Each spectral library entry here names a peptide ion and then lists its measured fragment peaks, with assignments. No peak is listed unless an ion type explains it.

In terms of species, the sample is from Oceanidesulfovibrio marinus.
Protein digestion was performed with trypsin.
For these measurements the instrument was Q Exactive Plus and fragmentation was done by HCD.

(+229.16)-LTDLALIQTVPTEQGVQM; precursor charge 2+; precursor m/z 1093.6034
m/z 101.071, relInt 8, annotation imm Q
m/z 181.097, relInt 8, annotation internal-PT-H2O
m/z 199.107, relInt 14, annotation internal-PT
m/z 228.134, relInt 11, annotation internal-VQ
m/z 230.170, relInt 23, annotation intact tag
m/z 260.106, relInt 61, annotation y2-H2O
m/z 261.090, relInt 44, annotation y2-NH3
m/z 278.116, relInt 42, annotation y2
m/z 285.155, relInt 26, annotation internal-QGV
m/z 310.139, relInt 21, annotation internal-PTE-H2O
m/z 328.149, relInt 25, annotation internal-PTE
m/z 343.253, relInt 7, annotation b1
m/z 413.213, relInt 10, annotation internal-QGVQ
m/z 456.208, relInt 46, annotation internal-PTEQ
m/z 513.230, relInt 31, annotation internal-PTEQG
m/z 559.328, relInt 33, annotation b3
m/z 562.264, relInt 13, annotation y5
m/z 612.298, relInt 55, annotation internal-PTEQGV
m/z 672.412, relInt 22, annotation b4
m/z 743.449, relInt 60, annotation b5
m/z 856.533, relInt 100, annotation b6
m/z 871.394, relInt 7, annotation y8-H2O
m/z 872.385, relInt 11, annotation y8-NH3
m/z 889.407, relInt 76, annotation y8
m/z 969.617, relInt 92, annotation b7
m/z 1084.600, relInt 18, annotation prec-H2O²⁺
m/z 1097.675, relInt 41, annotation b8
m/z 1180.712, relInt 46, annotation b9-H2O
m/z 1198.722, relInt 32, annotation b9
m/z 1279.780, relInt 71, annotation b10-H2O
m/z 1297.791, relInt 17, annotation b10
Confidence: 0.99

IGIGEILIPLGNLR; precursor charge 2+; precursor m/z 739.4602
m/z 143.118, relInt 5, annotation a2
m/z 171.113, relInt 12, annotation b2
m/z 175.119, relInt 8, annotation y1
m/z 187.071, relInt 8, annotation internal-GE
m/z 199.180, relInt 3, annotation internal-IL-CO
m/z 227.175, relInt 5, annotation internal-IL
m/z 228.134, relInt 5, annotation internal-NL
m/z 243.134, relInt 3, annotation internal-EI
m/z 284.196, relInt 5, annotation b3
m/z 300.155, relInt 21, annotation internal-IGE
m/z 313.223, relInt 2, annotation a4
m/z 340.258, relInt 2, annotation internal-ILI
m/z 341.218, relInt 4, annotation b4
m/z 356.217, relInt 2, annotation internal-EIL
m/z 357.176, relInt 19, annotation internal-GIGE
m/z 382.208, relInt 2, annotation internal-PLGN
m/z 413.239, relInt 11, annotation internal-IGEI
m/z 442.266, relInt 10, annotation a5
m/z 452.250, relInt 8, annotation b5-H2O
m/z 459.267, relInt 4, annotation y4
m/z 470.260, relInt 17, annotation b5
m/z 495.292, relInt 2, annotation internal-PLGNL
m/z 555.350, relInt 9, annotation a6
m/z 565.334, relInt 5, annotation b6-H2O
m/z 572.352, relInt 2, annotation y5
m/z 583.344, relInt 15, annotation b6
m/z 652.376, relInt 8, annotation y6-NH3
m/z 668.432, relInt 4, annotation a7
m/z 669.404, relInt 100, annotation y6
m/z 678.417, relInt 4, annotation b7-H2O
m/z 696.428, relInt 6, annotation b7
m/z 782.488, relInt 33, annotation y7
m/z 895.571, relInt 45, annotation y8
m/z 1008.656, relInt 21, annotation y9
m/z 1137.698, relInt 6, annotation y10
m/z 1194.719, relInt 19, annotation y11
m/z 1364.823, relInt 2, annotation y13
Confidence: 0.99

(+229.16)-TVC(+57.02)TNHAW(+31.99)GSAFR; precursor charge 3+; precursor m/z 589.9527
m/z 110.071, relInt 100, annotation imm H
m/z 112.087, relInt 4, annotation imm R-NH3
m/z 120.081, relInt 9, annotation imm F
m/z 158.092, relInt 8, annotation y1-NH3
m/z 175.119, relInt 28, annotation y1
m/z 181.108, relInt 5, annotation internal-HA-CO
m/z 209.103, relInt 9, annotation internal-HA
m/z 230.170, relInt 30, annotation intact tag
m/z 305.161, relInt 5, annotation y2-NH3
m/z 322.186, relInt 4, annotation y2
m/z 331.217, relInt 6, annotation b1
m/z 430.285, relInt 8, annotation b2
m/z 462.730, relInt 4, annotation b6-H2O²⁺
m/z 471.736, relInt 47, annotation b6²⁺
m/z 480.256, relInt 4, annotation y4
m/z 482.224, relInt 6, annotation y8²⁺
m/z 498.743, relInt 7, annotation b7-NH3²⁺
m/z 507.254, relInt 18, annotation b7²⁺
m/z 537.277, relInt 60, annotation y5
m/z 583.948, relInt 11, annotation prec-H2O³⁺
m/z 584.277, relInt 21, annotation prec-NH3³⁺
m/z 607.778, relInt 4, annotation b8-NH3²⁺
m/z 616.288, relInt 12, annotation b8²⁺
m/z 691.364, relInt 11, annotation b4
m/z 737.336, relInt 12, annotation y6-H2O
m/z 755.346, relInt 38, annotation y6
m/z 777.411, relInt 5, annotation a5
m/z 805.407, relInt 47, annotation b5
m/z 808.371, relInt 6, annotation y7-H2O
m/z 826.383, relInt 30, annotation y7
Confidence: 0.90

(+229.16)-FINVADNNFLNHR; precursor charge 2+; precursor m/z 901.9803
m/z 110.071, relInt 11, annotation imm H
m/z 120.081, relInt 11, annotation imm F
m/z 175.119, relInt 66, annotation y1
m/z 230.170, relInt 100, annotation intact tag
m/z 312.177, relInt 11, annotation y2
m/z 349.243, relInt 19, annotation a1
m/z 377.238, relInt 66, annotation b1
m/z 409.192, relInt 7, annotation y3-NH3
m/z 426.221, relInt 10, annotation y3
m/z 462.326, relInt 10, annotation a2
m/z 490.322, relInt 31, annotation b2
m/z 604.364, relInt 27, annotation b3
m/z 703.434, relInt 17, annotation b4
m/z 774.471, relInt 11, annotation b5
m/z 889.498, relInt 34, annotation b6
m/z 893.461, relInt 53, annotation prec-NH3²⁺
m/z 914.458, relInt 42, annotation y7
m/z 1029.486, relInt 8, annotation y8
m/z 1100.520, relInt 18, annotation y9
m/z 1313.631, relInt 19, annotation y11
m/z 1426.716, relInt 15, annotation y12
Confidence: 0.99